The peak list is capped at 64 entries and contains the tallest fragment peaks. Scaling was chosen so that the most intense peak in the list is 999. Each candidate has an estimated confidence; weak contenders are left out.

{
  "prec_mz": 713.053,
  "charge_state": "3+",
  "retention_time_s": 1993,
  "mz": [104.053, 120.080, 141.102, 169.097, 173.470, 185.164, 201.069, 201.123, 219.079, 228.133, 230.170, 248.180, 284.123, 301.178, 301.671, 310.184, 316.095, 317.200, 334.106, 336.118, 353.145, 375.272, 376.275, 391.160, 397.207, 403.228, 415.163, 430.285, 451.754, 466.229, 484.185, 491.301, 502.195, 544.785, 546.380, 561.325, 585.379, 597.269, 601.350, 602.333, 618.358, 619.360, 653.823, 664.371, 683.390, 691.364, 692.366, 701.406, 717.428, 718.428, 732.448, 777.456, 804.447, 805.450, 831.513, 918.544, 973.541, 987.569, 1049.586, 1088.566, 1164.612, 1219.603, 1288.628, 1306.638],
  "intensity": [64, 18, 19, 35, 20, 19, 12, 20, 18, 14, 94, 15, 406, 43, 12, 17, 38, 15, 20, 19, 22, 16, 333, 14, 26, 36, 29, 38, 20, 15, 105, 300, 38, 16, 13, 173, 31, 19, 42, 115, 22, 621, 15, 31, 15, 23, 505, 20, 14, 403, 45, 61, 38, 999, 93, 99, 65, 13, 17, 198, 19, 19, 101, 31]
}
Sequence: (+229.16)-SLMMLPADMSLVQDK(+229.16)
How sure: 99%
Not ruled out: -
Calculated monoisotopic mass: 2136.1399 Da
Matched intensity: 90%
Bond coverage: 13 of 14
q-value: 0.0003
Taxon: Chaetomium thermophilum
Identified fragments:
m/z 104.053: immonium M
m/z 141.102: internal PA-CO
m/z 169.097: internal PA
m/z 201.069: internal MS-H2O
m/z 201.123: internal SL
m/z 219.079: internal MS
m/z 228.133: internal VQ
m/z 230.170: tag ion
m/z 284.123: internal PAD
m/z 301.178: y3-H2O++
m/z 301.671: y3-NH3++
m/z 310.184: y3++
m/z 316.095: internal DMS-H2O
m/z 317.200: b1
m/z 334.106: internal DMS
m/z 376.275: y1
m/z 397.207: internal LPAD
m/z 415.163: internal PADM
m/z 430.285: b2
m/z 491.301: y2
m/z 502.195: internal PADMS
m/z 561.325: b3
m/z 601.350: y3-H2O
m/z 602.333: y3-NH3
m/z 619.360: y3
m/z 664.371: a4
m/z 692.366: b4
m/z 701.406: y4-NH3
m/z 718.428: y4
m/z 777.456: a5
m/z 805.450: b5
m/z 831.513: y5
m/z 918.544: y6
m/z 973.541: b7
m/z 1049.586: y7
m/z 1088.566: b8
m/z 1164.612: y8
m/z 1219.603: b9
m/z 1288.628: b10-H2O
m/z 1306.638: b10

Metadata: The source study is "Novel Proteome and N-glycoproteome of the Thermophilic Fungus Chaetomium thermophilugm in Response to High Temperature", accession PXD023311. Sampled organism(s): Thermochaetoides thermophila. Experimental condition: strain: CGMCC 3.17990; material: mycelium; medium: CCM medium; time: 3 days growth; temperature: 30, 50 and 55 °C mixed in one TMT set; fraction: 11. Digestion enzyme: trypsin. The measurements used Q Exactive Plus as the mass spectrometer and HCD for fragmentation.